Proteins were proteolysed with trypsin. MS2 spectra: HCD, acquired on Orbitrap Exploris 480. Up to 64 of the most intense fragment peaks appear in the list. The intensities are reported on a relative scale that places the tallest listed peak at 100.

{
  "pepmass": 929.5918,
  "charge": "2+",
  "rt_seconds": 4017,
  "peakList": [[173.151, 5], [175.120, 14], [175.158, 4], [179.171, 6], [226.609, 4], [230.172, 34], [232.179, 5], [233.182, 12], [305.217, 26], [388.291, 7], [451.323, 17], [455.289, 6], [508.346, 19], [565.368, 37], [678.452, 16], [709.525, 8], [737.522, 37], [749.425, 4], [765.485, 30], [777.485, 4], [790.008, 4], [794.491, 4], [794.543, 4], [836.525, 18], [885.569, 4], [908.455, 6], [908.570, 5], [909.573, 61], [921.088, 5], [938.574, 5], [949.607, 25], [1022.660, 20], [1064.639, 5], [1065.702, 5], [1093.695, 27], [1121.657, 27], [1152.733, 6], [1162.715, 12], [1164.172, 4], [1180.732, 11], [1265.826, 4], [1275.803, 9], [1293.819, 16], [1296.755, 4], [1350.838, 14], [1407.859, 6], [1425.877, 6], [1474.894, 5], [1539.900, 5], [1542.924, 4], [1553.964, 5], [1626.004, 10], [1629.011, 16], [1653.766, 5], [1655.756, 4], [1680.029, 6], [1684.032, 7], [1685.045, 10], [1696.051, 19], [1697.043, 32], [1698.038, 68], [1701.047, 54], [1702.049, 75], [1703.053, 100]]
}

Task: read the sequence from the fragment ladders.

In neutral form, the 2+ precursor at m/z 929.5918 has a mass of 1857.169 Da.

Reading from the C-terminal end, the y series starts at water plus a proton (19.018):
y1 451.323: +432.305 = K(+304.21)
y2 508.346: +57.023 = G
y3 565.368: +57.022 = G
y4 678.452: +113.084 = L/I
y5 765.485: +87.033 = S
y6 836.525: +71.040 = A
y7 949.607: +113.082 = L/I
y8 1064.639: +115.032 = D
y9 1121.657: +57.018 = G
Step from the final y ion to the whole peptide (MH+): 736.52 = K(+304.21) with the terminal +304.21

The b-ion series, read from the N-terminus, with a start of 1.007 (one proton):
b1 737.522: +736.515 = K(+304.21) with the terminal +304.21
b2 794.543: +57.021 = G
b3 909.573: +115.030 = D
b4 1022.660: +113.087 = L/I
b5 1093.695: +71.035 = A
b6 1180.732: +87.037 = S
b7 1293.819: +113.087 = L/I
b8 1350.838: +57.019 = G
b9 1407.859: +57.021 = G
Last b ion to MH+ minus water: 432.31 = K(+304.21)

Calculated mass 1857.151 Da; matched peptide (tmtpro)-K(tmtpro)GDIASLGGK(tmtpro). The ladders do not distinguish L from I.

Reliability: 99%
Ions assigned:
- whole tag, 305.22
- y(1), 451.32
- y(2), 508.35
- y(3), 565.37
- y(4), 678.45
- a(1), 709.53
- b(1), 737.52
- y(5), 765.49
- b(2), 794.54
- y(6), 836.53
- b(3), 909.57
- y(7), 949.61
- b(4), 1022.66
- y(8), 1064.64
- a(5), 1065.70
- b(5), 1093.70
- y(9), 1121.66
- a(6), 1152.73
- b(6)-18, 1162.72
- b(6), 1180.73
- a(7), 1265.83
- b(7)-18, 1275.80
- b(7), 1293.82
- b(8), 1350.84
- b(9), 1407.86